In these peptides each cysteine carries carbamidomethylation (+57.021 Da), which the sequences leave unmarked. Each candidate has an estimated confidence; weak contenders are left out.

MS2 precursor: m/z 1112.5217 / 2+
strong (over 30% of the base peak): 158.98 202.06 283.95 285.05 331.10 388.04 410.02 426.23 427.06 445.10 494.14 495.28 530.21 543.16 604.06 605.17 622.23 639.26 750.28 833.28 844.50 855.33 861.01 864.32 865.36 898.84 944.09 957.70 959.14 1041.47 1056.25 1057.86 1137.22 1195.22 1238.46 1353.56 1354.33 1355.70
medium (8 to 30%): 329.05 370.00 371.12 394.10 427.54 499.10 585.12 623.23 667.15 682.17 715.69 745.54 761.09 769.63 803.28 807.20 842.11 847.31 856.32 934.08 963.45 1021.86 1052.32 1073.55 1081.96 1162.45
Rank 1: NSWGIVDVDDCVNGAQYLAK (almost certain)
Modified residues: only the fixed ones; Formula: C96H146N26O33S; Theoretical neutral mass: 2223.0266 Da; Intensity explained: 35%; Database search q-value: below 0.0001; Protein: Peptidase S9, prolyl oligopeptidase active site region (Tery_1371, Q115Z2); Protein's organism: Trichodesmium erythraeum; Observed mass: 2223.029 Da
Fragment annotation: {"158.98": "imm. W", "202.06": "b2", "331.10": "y3", "370.00": "b3-H2O", "371.12": "b3-NH3", "388.04": "b3", "427.06": "b4-H2O", "445.10": "b4", "494.14": "y4", "530.21": "a5", "622.23": "y5", "623.23": "y5 M+1", "639.26": "b6-H2O", "750.28": "y7", "847.31": "y8-NH3", "864.32": "y8", "963.45": "y9", "1238.46": "y11", "1353.56": "y12"}

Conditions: The material is from Trichodesmium erythraeum IMS101. Sample details: strain: IMS101. The peptides result from digestion with trypsin. Spectra were acquired on Orbitrap Fusion. Fragment m/z values are accurate only to about 0.5.